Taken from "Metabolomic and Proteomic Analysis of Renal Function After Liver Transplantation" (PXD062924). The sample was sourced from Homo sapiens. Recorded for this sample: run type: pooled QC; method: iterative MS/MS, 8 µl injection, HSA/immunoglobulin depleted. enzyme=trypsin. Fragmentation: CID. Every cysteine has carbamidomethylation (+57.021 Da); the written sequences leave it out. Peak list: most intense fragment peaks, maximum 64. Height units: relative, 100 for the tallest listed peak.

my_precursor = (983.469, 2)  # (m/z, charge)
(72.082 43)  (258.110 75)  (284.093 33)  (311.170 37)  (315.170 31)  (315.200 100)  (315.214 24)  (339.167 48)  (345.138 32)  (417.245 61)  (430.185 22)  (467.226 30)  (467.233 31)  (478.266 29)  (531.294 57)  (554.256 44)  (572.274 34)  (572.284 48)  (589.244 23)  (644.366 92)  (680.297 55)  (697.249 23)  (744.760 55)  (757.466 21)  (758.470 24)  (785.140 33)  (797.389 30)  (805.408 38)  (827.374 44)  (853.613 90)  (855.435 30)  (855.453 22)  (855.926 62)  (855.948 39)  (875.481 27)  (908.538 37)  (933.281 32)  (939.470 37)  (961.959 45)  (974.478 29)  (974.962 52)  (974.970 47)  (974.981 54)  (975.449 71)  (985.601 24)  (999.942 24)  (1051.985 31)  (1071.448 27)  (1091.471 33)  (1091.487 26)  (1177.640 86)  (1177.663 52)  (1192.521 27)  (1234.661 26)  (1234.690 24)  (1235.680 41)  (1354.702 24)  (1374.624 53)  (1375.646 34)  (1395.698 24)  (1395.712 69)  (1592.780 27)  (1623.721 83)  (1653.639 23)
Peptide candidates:
  CPFPSRPDNGFVNYPAK: likely, 65%
Neutral mass: 1964.923 Da
Ions assigned: 72.08 imm. V | 315.20 y3 | 478.27 y4 | 554.26 y10-NH3^2 | 589.24 b5 | 974.96 p-NH3^2 | 1374.62 b12